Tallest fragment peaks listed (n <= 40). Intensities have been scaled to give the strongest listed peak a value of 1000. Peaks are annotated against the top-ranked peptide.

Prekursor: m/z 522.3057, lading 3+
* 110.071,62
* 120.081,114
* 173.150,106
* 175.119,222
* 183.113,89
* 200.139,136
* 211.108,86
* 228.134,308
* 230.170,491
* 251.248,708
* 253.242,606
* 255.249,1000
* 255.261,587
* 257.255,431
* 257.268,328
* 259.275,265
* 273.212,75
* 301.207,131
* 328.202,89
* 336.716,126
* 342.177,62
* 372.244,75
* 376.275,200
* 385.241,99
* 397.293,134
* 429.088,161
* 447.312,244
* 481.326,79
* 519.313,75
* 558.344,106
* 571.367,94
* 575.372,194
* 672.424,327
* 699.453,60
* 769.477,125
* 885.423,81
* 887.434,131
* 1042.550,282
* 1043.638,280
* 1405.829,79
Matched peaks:
  376.275 y(1)
  447.312 y(2)
  575.372 y(3)
  672.424 y(4)
  336.716 y(4)^2
  769.477 y(5)
  385.241 y(5)^2
  228.134 b(2)
  558.344 y(3)-NH3
  328.202 y(4)-NH3^2
  211.108 b(2)-NH3
  200.139 a(2)
  342.177 int NLN
  230.170 cleaved tag
Interpretation: INLNLNNPPQAK[TMT6plex] 99%
Molecular formula: C66[13C]4H118N19[15N]O20; Theoretical neutral mass: 1563.8936 Da; Precursor mass error: +1.1 ppm; Backbone bonds with an ion: 6 of 11; Protein: Complement C3-like (A0A3Q2EAS2); Protein positions: 475-486; Organism: Cyprinodon variegatus; Precursor neutral mass: 1563.895 Da; Order not fixed by the main ion series: I1-N2, L3-N7

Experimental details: Origin (species): Cyprinodon variegatus. Sample conditions: run type: fraction series; material: liver; sex: male; TMT mix: 5 ethinyl estradiol 100 ng/L pools and 5 solvent control (DMSO) pools; time: 7 days exposure. Proteolytic enzyme: trypsin. Instrument used: LTQ Orbitrap Elite.